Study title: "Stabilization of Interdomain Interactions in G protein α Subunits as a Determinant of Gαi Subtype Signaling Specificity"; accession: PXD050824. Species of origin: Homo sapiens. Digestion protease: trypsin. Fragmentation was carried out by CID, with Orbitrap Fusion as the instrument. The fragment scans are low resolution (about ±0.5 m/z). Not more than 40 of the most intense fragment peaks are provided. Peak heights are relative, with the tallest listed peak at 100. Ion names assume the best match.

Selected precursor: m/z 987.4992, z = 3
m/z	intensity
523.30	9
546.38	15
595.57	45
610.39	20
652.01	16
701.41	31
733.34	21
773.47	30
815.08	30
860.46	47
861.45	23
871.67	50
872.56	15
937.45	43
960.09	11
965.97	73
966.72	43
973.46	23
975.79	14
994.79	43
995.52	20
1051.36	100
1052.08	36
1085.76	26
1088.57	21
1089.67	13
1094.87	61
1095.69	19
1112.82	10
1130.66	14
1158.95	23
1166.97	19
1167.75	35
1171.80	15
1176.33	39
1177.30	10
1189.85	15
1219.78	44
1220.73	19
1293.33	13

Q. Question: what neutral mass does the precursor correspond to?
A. From (m/z − 1.00728) × 3 we get 2959.476 Da.

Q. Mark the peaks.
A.
- y2, 523.30
- b8 2+, 595.57
- y3, 610.39
- b9 2+, 652.01
- b4, 701.41
- b10 2+, 733.34
- y4, 773.47
- b11 2+, 815.08
- y5, 860.46
- y5 iso1, 861.45
- b12 2+, 871.67
- b13 2+, 937.45
- y6, 973.46
- b14 2+, 994.79
- b15 2+, 1051.36
- b16-H2O 2+, 1085.76
- y7, 1088.57
- y7 iso1, 1089.67
- b16 2+, 1094.87
- y16 2+, 1130.66
- b17 2+, 1176.33
- b18 2+, 1219.78
- b19 2+, 1293.33

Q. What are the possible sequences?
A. (+229.16)-RAEDYPIDLYYLMDLSYSM(+15.99)K(+229.16)
Probability: 99%

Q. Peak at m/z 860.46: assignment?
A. m/z 860.46: y5, the last 5 residues (SYSMK), charge 1+.